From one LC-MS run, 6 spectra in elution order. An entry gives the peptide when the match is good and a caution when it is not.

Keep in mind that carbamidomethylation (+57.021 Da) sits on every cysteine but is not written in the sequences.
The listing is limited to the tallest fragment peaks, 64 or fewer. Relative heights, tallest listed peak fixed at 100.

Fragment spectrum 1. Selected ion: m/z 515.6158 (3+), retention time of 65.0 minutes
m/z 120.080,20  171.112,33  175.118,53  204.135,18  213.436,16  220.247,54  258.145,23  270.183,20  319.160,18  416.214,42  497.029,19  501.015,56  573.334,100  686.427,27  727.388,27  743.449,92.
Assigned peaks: y2 +GK (204.14), y3 +N[Deamidated] (319.16), y4 +P (416.21), y7 +PTL (727.39)
Plausible peptides:
#1 VNYGVATIPTLPN[Deamidated]GK (prob. 85%)
#2 other (prob. 15%)
Chemical formula: C70H113N17O22
Calculated monoisotopic mass: 1543.8246 Da
Bond coverage: 4 of 14

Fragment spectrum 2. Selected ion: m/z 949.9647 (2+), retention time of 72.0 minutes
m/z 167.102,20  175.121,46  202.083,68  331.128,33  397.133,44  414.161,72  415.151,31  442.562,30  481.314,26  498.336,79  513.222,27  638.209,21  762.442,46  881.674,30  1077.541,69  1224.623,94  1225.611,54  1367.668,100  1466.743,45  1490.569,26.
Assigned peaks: y1 +R (175.12), y6 (762.44), y11 (1367.67), y12 +V (1466.74), b4-H2O (414.16), b4-NH3 (415.15), b5-H2O (513.22)
Plausible peptides:
#1 QSESVDFDDLIM[Oxidation]LTLR selected as M+1 (prob. 85%)
#2 other (prob. 15%)
Chemical formula: C81H132N20O30S
Calculated monoisotopic mass: 1896.9139 Da
Bond coverage: 4 of 15

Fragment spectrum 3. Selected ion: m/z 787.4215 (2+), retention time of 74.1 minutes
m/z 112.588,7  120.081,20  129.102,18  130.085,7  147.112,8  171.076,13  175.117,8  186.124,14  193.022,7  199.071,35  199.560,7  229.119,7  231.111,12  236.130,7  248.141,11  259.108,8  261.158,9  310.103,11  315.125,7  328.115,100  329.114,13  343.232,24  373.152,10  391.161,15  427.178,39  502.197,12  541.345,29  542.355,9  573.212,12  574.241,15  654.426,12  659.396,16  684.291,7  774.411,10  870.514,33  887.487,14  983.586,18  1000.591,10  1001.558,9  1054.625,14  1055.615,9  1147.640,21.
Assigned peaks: y1 +K (147.11), y3 +PV (343.23), y6 +MGK (659.40), y7 +D (774.41), y8 +L (887.49), y9 +I (1000.59), y10 +F (1147.64), b2 +[Delta:H(2)C(2)]-DG (199.07), b3 +E (328.12), b4 +V (427.18), b5 +F (574.24), y1-H2O (129.10), y1-NH3 (130.09), b3-H2O (310.10), a2 (171.08), internal-GK (186.12), internal-FI (261.16), immonium F (120.08)
Plausible peptides:
#1 [Delta:H(2)C(2)]-DGEVFILDMGKPVK (prob. 90%)
Calculated monoisotopic mass: 1572.8222 Da
Bond coverage: 9 of 13

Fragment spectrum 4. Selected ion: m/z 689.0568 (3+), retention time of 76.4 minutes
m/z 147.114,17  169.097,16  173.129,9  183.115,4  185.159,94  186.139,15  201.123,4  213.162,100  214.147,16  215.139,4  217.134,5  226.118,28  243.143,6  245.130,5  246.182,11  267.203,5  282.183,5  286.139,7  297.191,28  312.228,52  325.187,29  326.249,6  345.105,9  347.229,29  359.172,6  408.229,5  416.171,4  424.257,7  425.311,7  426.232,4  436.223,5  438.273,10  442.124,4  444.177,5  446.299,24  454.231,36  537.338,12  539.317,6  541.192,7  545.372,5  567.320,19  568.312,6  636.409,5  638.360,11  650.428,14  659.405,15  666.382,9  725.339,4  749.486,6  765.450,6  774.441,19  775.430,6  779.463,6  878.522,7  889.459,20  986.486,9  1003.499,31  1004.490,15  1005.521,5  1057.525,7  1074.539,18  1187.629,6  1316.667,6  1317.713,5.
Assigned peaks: y1 +K (147.11), y2 +V (246.18), y3 +T (347.23), y4 +V (446.30), y5 +V (545.37), y6 +N (659.41), y7 +D (774.44), y8 +N[Deamidated] (889.46), y9 +N (1003.50), y10 +A (1074.54), y11 +L (1187.63), y12 +E (1316.67), b2 +VI (213.16), b3 +V (312.23), b4 +L (425.31), b7 +PAG (650.43), b8 +V (749.49), b9 +E (878.52), y4-NH3^2+ (215.14), y8-H2O^2+ (436.22), y9-NH3 (986.49), y10-NH3 (1057.53), internal-PA (169.10), internal-VT-CO (173.13), internal-VT-H2O (183.12), internal-VT (201.12), internal-PAG (226.12), internal-LPA (282.18), internal-GVE (286.14), internal-PAGV (325.19), internal-NN[Deamidated]D (345.11), internal-PAGVE (454.23)
Plausible peptides:
#1 VIVLPAGVELANN[Deamidated]DNVVTVK (prob. 95%)
Chemical formula: C92H157N23O30
Calculated monoisotopic mass: 2064.1467 Da
Bond coverage: 16 of 19

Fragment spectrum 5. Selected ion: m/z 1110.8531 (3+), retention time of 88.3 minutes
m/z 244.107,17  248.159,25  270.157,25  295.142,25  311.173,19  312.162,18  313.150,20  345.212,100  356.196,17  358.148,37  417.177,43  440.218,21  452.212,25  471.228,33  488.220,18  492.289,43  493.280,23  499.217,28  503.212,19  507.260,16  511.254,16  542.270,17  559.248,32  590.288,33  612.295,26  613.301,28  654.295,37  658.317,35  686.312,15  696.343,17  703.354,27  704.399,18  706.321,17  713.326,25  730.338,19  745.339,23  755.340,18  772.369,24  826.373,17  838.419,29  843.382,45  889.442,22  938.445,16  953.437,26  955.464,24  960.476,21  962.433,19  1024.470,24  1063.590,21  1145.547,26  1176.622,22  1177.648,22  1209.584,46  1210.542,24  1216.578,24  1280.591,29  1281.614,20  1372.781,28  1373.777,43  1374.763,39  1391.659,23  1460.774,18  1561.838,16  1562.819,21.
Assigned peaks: y2 +TK (248.16), y5 +AGM (507.26), y6 +M[Oxidation] (654.30), y8 +AI (838.42), y9 +D (953.44), y10 +A (1024.47), y12 +GQ (1209.58), y13 +A (1280.59), b2 +GW (244.11), b3 +N (358.15), b4 +I (471.23), b6 +QM (730.34), y9-CH4SO (889.44), y10-CH4SO (960.48), b8-H2O (962.43), internal-PGFD (417.18), internal-WNIQ (542.27), internal-PGFDAA (559.25)
Plausible peptides:
#1 GWNIQMSYPGFDAAVNAVQAGQADAIM[Oxidation]AGMTK selected as M+1 (prob. 50%)
#2 GWNIQMSYPGFDAAVNAVQAGQADAIMAGM[Oxidation]TK selected as M+1 (prob. 35%)

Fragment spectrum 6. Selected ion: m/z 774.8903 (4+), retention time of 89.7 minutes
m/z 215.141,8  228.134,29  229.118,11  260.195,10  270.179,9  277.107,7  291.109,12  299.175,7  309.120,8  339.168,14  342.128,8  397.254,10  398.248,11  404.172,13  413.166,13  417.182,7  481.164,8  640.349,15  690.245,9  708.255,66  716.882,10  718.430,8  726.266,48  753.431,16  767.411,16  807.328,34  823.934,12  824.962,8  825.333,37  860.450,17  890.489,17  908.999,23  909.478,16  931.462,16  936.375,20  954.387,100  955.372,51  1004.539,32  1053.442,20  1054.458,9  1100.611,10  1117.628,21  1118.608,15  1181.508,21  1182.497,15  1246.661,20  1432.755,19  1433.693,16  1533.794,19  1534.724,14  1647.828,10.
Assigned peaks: y2 +IK (260.20), y3 +H (397.25), y5 +NE (640.35), y6 +L (753.43), y7 +H (890.49), y8 +N (1004.54), y9 +I (1117.63), y10 +E (1246.66), y11 +W (1432.76), y11^2+ (716.88), y12 +T (1533.79), y12^2+ (767.41), y13^2+ +L (823.93), y15^2+ +AV (909.00), b2 +[Acetyl]-HE (309.12), b4 +GD (481.16), b7 +TGS (726.27), b8 +V (825.33), b8^2+ (413.17), b9 +E (954.39), b10 +V (1053.44), b11 +Q (1181.51), y9-NH3 (1100.61), b2-H2O (291.11), b7-H2O (708.26), b8-H2O (807.33), b8-H2O^2+ (404.17), b9-H2O (936.38), internal-LT (215.14), internal-VQ (228.13), internal-VE (229.12), internal-QVA (299.18), internal-TWE (417.18)
Plausible peptides:
#1 [Acetyl]-HEGDTGSVEVQVAVLTWEINHLNEHIK (prob. 85%)
#2 other (prob. 15%)
Chemical formula: C136H210N38O45
Calculated monoisotopic mass: 3095.5312 Da
Bond coverage: 19 of 26

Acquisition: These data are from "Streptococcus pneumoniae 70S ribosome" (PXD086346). Sample origin: Streptococcus pneumoniae TIGR4. Sample conditions: strain: TIGR4; material: purified 70S ribosome; genotype: wild type; extract: in-gel trypsin digest, three gel slices. Digestion was done with trypsin. The mass spectrometer used for acquisition was Q Exactive HF.